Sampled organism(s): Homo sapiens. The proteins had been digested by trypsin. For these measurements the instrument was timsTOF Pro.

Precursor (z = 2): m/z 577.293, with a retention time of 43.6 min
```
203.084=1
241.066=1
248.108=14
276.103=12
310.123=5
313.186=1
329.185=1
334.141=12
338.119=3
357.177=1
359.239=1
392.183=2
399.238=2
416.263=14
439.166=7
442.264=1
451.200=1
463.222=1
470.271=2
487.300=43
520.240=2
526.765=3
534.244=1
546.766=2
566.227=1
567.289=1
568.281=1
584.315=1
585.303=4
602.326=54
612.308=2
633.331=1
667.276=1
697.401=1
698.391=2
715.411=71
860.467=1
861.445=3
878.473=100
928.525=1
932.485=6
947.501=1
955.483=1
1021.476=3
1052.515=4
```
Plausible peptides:
1) TC[+71.0371]YLDAGLAR: 0.99
Mods: propionamide on C2; Elemental formula: C49H80N14O16S; Monoisotopic mass: 1152.5597 Da; Share of listed intensity explained: 91%; Bonds covered: 7 of 9; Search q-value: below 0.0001; Source protein: Large ribosomal subunit protein uL18 (RPL5, P46777); Observed mass: 1152.571 Da; Peptide ends: one end was not made by the enzyme
Identified fragments:
- 359.239: y3 +LAR
- 416.263: y4 +G
- 487.300: y5 +A
- 602.326: y6 +D
- 715.411: y7 +L
- 878.473: y8 +Y
- 1052.515: y9 +C[+71.0371]
- 526.765: y9 2+
- 276.103: b2 +TC[+71.0371]
- 439.166: b3 +Y
- 667.276: b5 +LD
- 399.238: y4-NH3
- 470.271: y5-NH3
- 584.315: y6-H2O
- 585.303: y6-NH3
- 697.401: y7-H2O
- 698.391: y7-NH3
- 860.467: y8-H2O
- 861.445: y8-NH3
- 534.244: b4-H2O
- 248.108: a2
- 568.281: precursor-H2O 2+
- 310.123: internal C[+71.0371]Y-CO
- 313.186: internal AGLA
- 338.119: internal C[+71.0371]Y
- 357.177: internal LDAG
- 392.183: internal YLD
- 451.200: internal C[+71.0371]YL
- 463.222: internal YLDA
- 566.227: internal C[+71.0371]YLD